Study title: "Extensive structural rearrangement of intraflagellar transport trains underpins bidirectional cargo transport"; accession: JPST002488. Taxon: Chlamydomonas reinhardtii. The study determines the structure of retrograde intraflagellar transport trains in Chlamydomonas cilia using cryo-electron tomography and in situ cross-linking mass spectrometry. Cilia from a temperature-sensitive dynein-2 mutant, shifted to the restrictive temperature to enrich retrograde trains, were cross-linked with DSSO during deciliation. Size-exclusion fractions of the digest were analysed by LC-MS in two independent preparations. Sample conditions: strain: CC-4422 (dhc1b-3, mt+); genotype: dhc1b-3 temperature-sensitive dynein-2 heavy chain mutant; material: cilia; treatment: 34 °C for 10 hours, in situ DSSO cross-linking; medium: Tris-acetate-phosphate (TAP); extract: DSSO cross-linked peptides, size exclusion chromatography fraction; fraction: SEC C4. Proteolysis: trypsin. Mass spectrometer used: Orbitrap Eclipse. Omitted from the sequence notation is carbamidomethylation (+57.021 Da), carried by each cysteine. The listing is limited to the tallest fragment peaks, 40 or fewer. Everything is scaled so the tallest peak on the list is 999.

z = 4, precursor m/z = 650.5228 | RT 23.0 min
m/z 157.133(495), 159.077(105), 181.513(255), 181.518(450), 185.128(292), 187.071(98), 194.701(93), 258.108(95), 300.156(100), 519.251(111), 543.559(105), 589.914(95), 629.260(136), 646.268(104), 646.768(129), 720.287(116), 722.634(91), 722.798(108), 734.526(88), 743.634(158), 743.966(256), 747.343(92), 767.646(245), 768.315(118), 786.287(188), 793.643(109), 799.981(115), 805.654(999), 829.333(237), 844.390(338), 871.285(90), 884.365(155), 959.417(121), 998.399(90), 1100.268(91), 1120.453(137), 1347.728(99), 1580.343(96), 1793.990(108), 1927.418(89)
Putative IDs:
1) LADAAM(ox)DQHWSTHCDPNNSEQR: 0.90
Chemical formula: C104H155N35O40S2; Precursor error: +0.3 ppm; Explained intensity: 57%; Backbone bonds with an ion: 10 of 21; Measured neutral mass: 2598.062 Da
Assigned peaks: 157.133 (a(2)+), 159.077 (int. AD-CO), 185.128 (b(2)+), 187.071 (int. AD), 258.108 (int. EQ), 300.156 (b(3)+), 519.251 (y(4)+), 589.914 (y(14)+++), 646.268 (prec-NH3++++), 722.798 (y(12)++), 743.634 (y(18)+++), 743.966 (y(18)+++ iso1), 747.343 (y(6)+), 805.654 (y(20)+++), 829.333 (y(21)+++), 844.390 (y(7)+), 884.365 (y(14)++), 959.417 (y(8)+)